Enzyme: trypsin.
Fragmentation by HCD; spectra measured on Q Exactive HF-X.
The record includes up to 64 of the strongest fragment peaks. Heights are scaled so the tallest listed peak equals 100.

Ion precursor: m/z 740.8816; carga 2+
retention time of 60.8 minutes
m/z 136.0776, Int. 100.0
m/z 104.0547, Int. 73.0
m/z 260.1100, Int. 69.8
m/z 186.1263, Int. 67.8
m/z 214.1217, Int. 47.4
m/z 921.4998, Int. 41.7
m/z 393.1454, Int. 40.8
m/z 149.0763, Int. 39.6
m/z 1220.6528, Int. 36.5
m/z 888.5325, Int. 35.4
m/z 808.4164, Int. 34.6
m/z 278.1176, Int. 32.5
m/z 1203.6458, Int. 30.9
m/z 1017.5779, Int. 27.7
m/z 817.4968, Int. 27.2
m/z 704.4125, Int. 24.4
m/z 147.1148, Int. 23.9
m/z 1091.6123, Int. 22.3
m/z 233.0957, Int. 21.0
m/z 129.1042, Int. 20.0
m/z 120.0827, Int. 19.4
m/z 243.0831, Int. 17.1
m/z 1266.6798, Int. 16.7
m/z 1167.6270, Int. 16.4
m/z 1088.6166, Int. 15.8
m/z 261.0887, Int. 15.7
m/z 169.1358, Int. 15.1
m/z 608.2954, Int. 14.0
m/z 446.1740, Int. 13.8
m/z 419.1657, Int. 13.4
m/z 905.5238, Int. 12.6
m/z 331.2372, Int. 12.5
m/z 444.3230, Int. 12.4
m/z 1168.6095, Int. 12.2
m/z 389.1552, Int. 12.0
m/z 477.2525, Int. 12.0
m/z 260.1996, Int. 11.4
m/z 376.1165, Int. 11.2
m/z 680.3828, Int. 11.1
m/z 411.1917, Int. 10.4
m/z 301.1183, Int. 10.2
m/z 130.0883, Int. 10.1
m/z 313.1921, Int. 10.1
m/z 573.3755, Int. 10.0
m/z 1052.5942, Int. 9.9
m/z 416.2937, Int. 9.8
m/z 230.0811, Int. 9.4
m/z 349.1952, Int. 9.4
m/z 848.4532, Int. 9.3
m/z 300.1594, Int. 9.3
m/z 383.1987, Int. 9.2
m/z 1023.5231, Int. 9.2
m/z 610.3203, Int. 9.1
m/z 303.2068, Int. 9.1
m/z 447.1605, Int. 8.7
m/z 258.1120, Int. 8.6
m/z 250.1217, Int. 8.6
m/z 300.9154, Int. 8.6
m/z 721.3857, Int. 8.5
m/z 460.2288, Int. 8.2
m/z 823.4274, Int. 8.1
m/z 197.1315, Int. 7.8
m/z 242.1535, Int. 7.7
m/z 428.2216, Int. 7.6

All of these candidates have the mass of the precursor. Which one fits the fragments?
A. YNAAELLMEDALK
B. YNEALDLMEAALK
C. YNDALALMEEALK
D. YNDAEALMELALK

Candidate D, YNDAEALMELALK. b and y ions matched to peaks: 5 for A, 5 for B, 8 for C and 12 for D.

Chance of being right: 0.99
Ions assigned:
147.11,y1
260.20,y2
331.24,y3
444.32,y4
704.41,y6
817.50,y7
888.53,y8
1017.58,y9
1088.62,y10
1203.65,y11
278.12,b2
393.15,b3
129.10,y1-H2O
130.09,y1-NH3
261.09,b2-NH3
376.12,b3-NH3
446.17,b4-H2O
447.16,b4-NH3
250.12,a2
230.08,internal ND
301.12,internal NDA
104.05,imm. M
136.08,imm. Y